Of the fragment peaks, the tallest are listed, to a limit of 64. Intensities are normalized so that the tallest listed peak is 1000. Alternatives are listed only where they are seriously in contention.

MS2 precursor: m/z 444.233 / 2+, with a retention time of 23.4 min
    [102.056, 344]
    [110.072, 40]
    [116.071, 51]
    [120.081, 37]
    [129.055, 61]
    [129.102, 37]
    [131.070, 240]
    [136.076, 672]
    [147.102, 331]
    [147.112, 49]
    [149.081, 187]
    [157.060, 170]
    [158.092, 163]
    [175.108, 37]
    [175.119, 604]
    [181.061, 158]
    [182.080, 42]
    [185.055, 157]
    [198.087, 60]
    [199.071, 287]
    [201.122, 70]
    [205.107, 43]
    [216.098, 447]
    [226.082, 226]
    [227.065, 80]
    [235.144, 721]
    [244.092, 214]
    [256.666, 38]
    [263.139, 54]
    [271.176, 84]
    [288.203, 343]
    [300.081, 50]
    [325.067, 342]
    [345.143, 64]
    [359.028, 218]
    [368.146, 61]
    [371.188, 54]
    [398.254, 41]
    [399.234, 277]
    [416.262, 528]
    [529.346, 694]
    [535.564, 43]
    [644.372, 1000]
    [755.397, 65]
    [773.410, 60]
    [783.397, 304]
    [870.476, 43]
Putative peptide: NEDIQLR
How sure: secure, 99%
Elemental formula: C36H62N12O14 | Backbone bonds with an ion: 6 of 6 | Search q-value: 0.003 | From protein: Os09g0249700 protein (Os09g0249700, A3BWG1) | Position in protein: 20-26 | Organism: Oryza sativa | Residues whose order the peaks leave open: none
Assignments: immonium E 102.056; y1-NH3 158.092; y1 175.119; a2 216.098; b2-H2O 226.082; b2-NH3 227.065; b2 244.092; y4-NH3++ 256.666; y2-NH3 271.176; y2 288.203; y3-H2O 398.254; y3-NH3 399.234; y3 416.262; y4 529.346; y5 644.372; y6 773.410

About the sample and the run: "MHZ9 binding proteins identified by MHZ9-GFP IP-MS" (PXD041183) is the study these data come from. Sampled organism(s): Oryza sativa. Experimental condition: material: etiolated seedlings; treatment: ethylene; dose: 10 μL/L; time: 8 h ethylene, 2-day-old seedlings; extract: GFP-Trap immunoprecipitation. The proteins had been digested by trypsin. Instrument | Q Exactive.